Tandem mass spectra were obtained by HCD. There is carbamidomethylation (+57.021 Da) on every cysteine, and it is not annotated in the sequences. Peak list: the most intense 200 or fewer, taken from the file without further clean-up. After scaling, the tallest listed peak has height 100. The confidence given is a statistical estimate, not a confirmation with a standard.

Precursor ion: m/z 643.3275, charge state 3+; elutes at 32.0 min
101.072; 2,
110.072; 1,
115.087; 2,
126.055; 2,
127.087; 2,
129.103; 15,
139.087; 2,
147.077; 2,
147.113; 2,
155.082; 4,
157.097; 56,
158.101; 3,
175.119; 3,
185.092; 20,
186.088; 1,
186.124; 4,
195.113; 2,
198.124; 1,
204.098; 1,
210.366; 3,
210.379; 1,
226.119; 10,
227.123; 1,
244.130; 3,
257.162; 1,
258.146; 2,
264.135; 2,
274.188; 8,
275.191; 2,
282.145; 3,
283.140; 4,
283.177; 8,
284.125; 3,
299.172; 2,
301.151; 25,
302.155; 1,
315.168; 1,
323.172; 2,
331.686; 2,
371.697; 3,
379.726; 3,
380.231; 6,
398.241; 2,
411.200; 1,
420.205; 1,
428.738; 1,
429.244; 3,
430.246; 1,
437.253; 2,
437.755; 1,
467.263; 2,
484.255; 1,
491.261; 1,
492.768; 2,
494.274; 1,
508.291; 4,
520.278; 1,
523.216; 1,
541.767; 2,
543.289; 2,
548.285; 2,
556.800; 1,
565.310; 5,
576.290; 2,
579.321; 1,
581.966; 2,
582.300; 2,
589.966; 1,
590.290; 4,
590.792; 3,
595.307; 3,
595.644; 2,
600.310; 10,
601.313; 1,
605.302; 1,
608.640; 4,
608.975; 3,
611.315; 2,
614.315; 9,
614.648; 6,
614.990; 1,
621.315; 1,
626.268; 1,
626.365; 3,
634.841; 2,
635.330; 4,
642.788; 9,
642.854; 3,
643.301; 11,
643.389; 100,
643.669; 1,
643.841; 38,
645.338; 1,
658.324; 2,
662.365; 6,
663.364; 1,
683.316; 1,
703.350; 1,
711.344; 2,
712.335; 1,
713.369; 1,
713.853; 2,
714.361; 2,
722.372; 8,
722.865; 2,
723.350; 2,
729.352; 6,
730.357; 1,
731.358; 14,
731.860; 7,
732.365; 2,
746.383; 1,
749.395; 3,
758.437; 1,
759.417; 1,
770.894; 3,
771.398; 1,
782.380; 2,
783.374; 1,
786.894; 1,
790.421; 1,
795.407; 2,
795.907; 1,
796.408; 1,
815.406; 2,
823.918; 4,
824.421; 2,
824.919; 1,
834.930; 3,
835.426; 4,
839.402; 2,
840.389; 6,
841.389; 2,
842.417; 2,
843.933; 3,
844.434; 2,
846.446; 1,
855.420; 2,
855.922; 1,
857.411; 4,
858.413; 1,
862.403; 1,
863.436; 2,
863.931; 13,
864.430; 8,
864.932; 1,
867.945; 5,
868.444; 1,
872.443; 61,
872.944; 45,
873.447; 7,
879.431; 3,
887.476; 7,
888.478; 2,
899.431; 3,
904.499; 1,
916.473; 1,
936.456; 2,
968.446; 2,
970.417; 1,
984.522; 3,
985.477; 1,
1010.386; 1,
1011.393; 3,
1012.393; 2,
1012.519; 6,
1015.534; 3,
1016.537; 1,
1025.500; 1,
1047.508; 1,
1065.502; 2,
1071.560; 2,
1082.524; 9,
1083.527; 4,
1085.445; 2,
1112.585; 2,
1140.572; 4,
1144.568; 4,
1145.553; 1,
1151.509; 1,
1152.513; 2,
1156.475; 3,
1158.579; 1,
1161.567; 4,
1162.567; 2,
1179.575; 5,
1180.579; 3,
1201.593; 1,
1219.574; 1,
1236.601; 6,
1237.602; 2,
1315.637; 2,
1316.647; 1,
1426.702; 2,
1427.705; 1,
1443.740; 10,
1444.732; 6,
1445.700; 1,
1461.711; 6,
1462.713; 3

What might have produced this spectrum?
SPPGKPQGPPQQEGNKPQG (0.99)

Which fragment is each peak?
ion	m/z
y17++	872.443
a2	157.097
y17++ M+1	872.944
y3	301.151
b2	185.092
y14++	731.358
y17-NH3++	863.931
int(PQ)	226.119
y6	600.310
y10	1082.524
y18+++	614.315
int(PGK)	283.177
y17-NH3++ M+1	864.430
y17++ M+2	873.447
y14++ M+1	731.860
y14	1461.711
int(PPGK)	380.231
y18+++ M+1	614.648
y8-NH3	840.389
y7	729.352
y12	1236.601
int(PGKPQG)	565.310
y11	1179.575
y11++	590.290
y8	857.411
y10 M+1	1083.527
int(PG)	155.082
y11-H2O	1161.567
y3-H2O	283.140
y16++	823.918
int(PGKPQ)	508.291
int(GK)	186.124
y14 M+1	1462.713
y4	429.244
y11++ M+1	590.792
b8	749.395
a2 M+1	158.101
b3	282.145
y3-NH3	284.125
y11 M+1	1180.579
y17+++	581.966
int(PG-CO)	127.087
y7-H2O	711.344
y15++	795.407
y12 M+1	1237.602
y9-NH3	968.446
y17-H2O++	863.436
int(PP)	195.113
y16++ M+1	824.421
y17+++ M+1	582.300
y8-H2O	839.402
y11-H2O M+1	1162.567
int(PPQ)	323.172
b3-H2O	264.135
y10-NH3	1065.502
y10++	541.767
y8-NH3 M+1	841.389
b11	1071.560
y14++ M+2	732.365
y16-NH3++	815.406
y5	543.289
b5	467.263
Imm-Q	101.072
y16++ M+2	824.919
y6 M+1	601.313
y17-NH3++ M+2	864.932
y2	204.098
int(PQ-CO)	198.124
y15++ M+1	795.907
y15-NH3++	786.894
y3 M+1	302.155
y4 M+1	430.246
y7 M+1	730.357
int(PQ) M+1	227.123
y8-H2O++	420.205
y8 M+1	858.413
y2-H2O	186.088
y15++ M+2	796.408
y12-NH3	1219.574
b9	846.446
y9	985.477
int(PQGPPQ)	605.302